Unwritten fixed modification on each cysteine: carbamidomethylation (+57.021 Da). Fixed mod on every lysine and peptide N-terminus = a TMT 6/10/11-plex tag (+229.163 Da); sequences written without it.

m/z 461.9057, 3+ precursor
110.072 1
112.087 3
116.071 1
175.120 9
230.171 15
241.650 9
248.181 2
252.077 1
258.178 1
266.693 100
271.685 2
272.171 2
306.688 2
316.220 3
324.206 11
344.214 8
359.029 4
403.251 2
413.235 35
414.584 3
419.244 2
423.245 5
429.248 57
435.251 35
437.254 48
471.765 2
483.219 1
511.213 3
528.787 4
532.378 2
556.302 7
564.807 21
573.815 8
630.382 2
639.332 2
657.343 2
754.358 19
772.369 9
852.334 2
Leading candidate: NS(ph)PEDKR
Conf.: 0.98
Lower-ranked matches: none close
Mods: phosphorylation on S2; Formula: C49[13C]8H97N14[15N]2O21P; Precursor error: -0.6 ppm; Explained intensity: 73%; Order not shown by the fragments: P3-E4
Peak annotations: imm. R-NH3 112.087 | y1+ 175.120 | whole tag 230.171 | y2-NH3++ 258.178 | y2++ 266.693 | a1+ 316.220 | y3++ 324.206 | b1+ 344.214 | b2-H3PO4+ 413.235 | precursor-H3PO4+++ 429.248 | y5++ 437.254 | y6-H3PO4++ 471.765 | a2+ 483.219 | b2+ 511.213 | y2+ 532.378 | y3-NH3+ 630.382 | b4-H3PO4+ 639.332 | b5-H3PO4+ 754.358 | b5+ 852.334

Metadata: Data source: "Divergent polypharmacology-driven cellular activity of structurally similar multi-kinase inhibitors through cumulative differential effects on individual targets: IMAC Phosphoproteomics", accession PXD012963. Sample from Homo sapiens. Recorded for this sample: strain: NCI-H1155; material: cells; health: lung cancer cell line; dose: 1 µM; time: 3 h; extract: IMAC phosphopeptide enrichment; tmt channels: DMSO vehicle, foretinib, cabozantinib (duplicates each). Digested with trypsin. Data were collected on Q Exactive.